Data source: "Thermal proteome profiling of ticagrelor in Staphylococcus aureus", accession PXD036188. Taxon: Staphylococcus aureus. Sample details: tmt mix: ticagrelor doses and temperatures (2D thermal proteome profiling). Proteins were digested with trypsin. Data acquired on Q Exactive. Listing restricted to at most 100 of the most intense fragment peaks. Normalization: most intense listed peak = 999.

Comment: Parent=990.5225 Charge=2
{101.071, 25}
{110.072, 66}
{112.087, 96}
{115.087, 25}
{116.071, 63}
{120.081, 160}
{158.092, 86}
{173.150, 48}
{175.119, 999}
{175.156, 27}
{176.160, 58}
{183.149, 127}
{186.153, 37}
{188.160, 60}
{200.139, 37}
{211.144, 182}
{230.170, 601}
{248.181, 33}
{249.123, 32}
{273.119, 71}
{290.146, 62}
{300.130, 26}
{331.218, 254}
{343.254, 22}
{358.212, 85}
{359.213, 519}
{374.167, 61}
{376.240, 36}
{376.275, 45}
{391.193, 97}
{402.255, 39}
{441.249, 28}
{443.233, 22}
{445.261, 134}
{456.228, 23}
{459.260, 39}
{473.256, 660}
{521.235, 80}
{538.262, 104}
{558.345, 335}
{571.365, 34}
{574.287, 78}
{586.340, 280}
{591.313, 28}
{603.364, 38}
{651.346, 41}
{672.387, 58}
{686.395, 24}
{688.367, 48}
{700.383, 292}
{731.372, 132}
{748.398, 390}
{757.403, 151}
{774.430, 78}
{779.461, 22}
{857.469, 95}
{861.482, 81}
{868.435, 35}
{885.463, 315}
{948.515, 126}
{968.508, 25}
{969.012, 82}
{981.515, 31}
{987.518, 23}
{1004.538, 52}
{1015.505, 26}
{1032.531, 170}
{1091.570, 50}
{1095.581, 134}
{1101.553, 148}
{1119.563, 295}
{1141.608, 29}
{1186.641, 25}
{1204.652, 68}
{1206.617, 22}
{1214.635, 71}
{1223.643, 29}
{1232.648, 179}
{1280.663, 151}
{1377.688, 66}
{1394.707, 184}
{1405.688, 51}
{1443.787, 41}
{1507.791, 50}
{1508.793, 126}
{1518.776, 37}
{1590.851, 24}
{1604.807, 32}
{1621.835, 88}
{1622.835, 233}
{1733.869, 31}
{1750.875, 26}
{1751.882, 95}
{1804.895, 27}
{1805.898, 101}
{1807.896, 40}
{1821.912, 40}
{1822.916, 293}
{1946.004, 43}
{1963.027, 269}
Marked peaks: {"175.119": "y1", "290.146": "y2", "391.193": "y3", "538.262": "y4", "651.346": "y5", "748.398": "y6", "861.482": "y7", "948.515": "y8", "1095.581": "y9", "1223.643": "y10", "1280.663": "y11", "1394.707": "y12", "1507.791": "y13", "1621.835": "y14", "359.213": "b1", "473.256": "b2", "586.340": "b3", "700.383": "b4", "757.403": "b5", "885.463": "b6", "1032.531": "b7", "1119.563": "b8", "1232.648": "b9", "158.092": "y1-NH3", "273.119": "y2-NH3", "374.167": "y3-NH3", "521.235": "y4-NH3", "731.372": "y6-NH3", "1206.617": "y10-NH3", "1377.688": "y12-NH3", "1604.807": "y14-NH3", "456.228": "b2-NH3", "868.435": "b6-NH3", "1015.505": "b7-NH3", "1101.553": "b8-H2O", "1214.635": "b9-H2O", "331.218": "a1", "445.261": "a2", "558.345": "a3", "672.387": "a4", "857.469": "a6", "1004.538": "a7", "1091.570": "a8", "1204.652": "a9", "981.515": "prec-H2O^2", "183.149": "internal LP-CO", "211.144": "internal LP", "249.123": "internal FT", "300.130": "internal NGQ", "358.212": "internal PLF", "459.260": "internal PLFT", "574.287": "internal PLFTD", "101.071": "immonium Q", "112.087": "immonium R-NH3", "120.081": "immonium F", "230.170": "whole tag"}
Possible identities:
1) [+229.1629]-ENINGQFSLPLFTDR [near certain, 99%]
Modified residues: a TMT 6/10/11-plex tag on the N-terminus | Formula: C86[13C]4H139N22[15N]O27 | Monoisotopic mass: 1979.0315 Da | Intensity explained: 77% | Bond coverage: 14 of 14 | Measured neutral mass: 1979.030 Da